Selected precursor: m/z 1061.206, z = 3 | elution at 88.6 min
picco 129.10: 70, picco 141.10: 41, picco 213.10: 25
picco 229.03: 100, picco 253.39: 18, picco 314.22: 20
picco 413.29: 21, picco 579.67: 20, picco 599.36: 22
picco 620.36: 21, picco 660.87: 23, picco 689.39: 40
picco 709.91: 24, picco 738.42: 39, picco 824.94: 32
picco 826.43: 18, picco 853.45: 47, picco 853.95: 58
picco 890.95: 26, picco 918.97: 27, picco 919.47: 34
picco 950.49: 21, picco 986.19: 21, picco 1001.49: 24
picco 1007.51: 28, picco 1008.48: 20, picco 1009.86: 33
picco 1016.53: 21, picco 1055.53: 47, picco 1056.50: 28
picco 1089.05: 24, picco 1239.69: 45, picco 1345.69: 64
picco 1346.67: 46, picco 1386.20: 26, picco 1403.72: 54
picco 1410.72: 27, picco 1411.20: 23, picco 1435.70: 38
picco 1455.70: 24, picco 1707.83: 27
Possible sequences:
1. KK[+57.0215]VADALTNAVAHVDDMPNALSALSDLHAH: 25%
2. [+57.0215]-KKVADALTNAVAHVDDMPNALSALSDLHAH: 10%
Annotation for the first candidate:
1345.69: y13
314.22: b2
413.29: b3
599.36: b5
1239.69: b12
620.36: b12(2+)
738.42: b14(2+)
853.45: b16(2+)
918.97: b17(2+)
1055.53: prec-NH3(3+)
853.95: b16(2+) M+1
919.47: b17(2+) M+1

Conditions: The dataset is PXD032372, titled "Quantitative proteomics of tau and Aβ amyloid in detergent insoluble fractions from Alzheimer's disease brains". The sample is from Homo sapiens. Sample details: material: frontal cortex; clinical group: Alzheimer's disease. Protease: Lys-N. The spectra come from Orbitrap Eclipse, and fragmentation was by HCD.